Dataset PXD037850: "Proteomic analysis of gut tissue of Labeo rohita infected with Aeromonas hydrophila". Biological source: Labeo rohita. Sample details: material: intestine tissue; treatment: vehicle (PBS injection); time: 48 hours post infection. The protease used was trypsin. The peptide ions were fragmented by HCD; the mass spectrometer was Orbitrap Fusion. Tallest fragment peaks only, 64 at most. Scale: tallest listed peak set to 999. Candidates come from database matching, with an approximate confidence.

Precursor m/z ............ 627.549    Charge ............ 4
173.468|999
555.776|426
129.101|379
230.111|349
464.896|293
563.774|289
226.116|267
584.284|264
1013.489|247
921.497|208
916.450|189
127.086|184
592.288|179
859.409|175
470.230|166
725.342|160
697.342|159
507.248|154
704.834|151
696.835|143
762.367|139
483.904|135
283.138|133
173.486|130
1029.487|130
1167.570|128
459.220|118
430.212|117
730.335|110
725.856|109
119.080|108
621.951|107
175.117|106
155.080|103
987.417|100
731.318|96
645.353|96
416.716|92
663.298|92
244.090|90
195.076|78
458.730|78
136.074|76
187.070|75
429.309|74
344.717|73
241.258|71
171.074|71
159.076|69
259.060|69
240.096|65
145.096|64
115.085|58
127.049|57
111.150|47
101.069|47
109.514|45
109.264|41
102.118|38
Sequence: unidentified